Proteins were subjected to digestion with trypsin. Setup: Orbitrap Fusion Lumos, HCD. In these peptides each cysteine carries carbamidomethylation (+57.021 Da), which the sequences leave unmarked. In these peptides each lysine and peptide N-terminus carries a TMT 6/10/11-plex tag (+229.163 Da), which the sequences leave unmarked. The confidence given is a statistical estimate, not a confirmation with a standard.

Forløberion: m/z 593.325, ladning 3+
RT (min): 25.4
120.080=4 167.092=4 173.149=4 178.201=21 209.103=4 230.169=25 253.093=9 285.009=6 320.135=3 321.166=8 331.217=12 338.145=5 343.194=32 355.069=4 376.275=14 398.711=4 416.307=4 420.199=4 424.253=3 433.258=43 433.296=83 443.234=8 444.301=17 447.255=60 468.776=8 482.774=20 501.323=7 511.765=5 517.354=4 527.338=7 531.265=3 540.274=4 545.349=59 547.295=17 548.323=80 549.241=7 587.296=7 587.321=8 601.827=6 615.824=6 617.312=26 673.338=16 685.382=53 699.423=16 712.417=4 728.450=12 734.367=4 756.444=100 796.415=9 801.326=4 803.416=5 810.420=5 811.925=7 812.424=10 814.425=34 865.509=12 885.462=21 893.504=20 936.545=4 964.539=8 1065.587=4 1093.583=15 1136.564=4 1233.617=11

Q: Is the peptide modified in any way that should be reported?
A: No modifications to list.

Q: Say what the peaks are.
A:
376.275  y1
433.296  y2
548.323  y3
685.382  y4
343.194  y4^2+
814.425  y5
885.462  y6
443.234  y6^2+
511.765  y7^2+
540.274  y8^2+
1136.564  y9
1233.617  y10
617.312  y10^2+
331.217  b1
444.301  b2
545.349  b3
699.423  b5
756.444  b6
893.504  b7
447.255  b7^2+
964.539  b8
482.774  b8^2+
1093.583  b9
547.295  b9^2+
615.824  b10^2+
673.338  b11^2+
796.415  y5-H2O
398.711  y5-H2O^2+
531.265  y8-H2O^2+
527.338  b3-H2O
416.307  a2
517.354  a3
728.450  a6
865.509  a7
936.545  a8
1065.587  a9
587.321  prec-H2O^3+
209.103  int(HA)
253.093  int(HD)
320.135  int(HAE-H2O)
338.145  int(HAE)
420.199  int(PGGHA)
549.241  int(PGGHAE)
230.169  whole tag

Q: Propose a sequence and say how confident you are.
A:
1) TLTPGGHAEHDGK (confidence 0.99)

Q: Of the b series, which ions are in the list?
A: b1, b2, b3, b5, b6, b7, b8, b9, b10 and b11.

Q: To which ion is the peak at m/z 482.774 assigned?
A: Ion: b8^2+. m/z: 482.774. Corresponds to the first 8 residues (TLTPGGHA), charge 2+.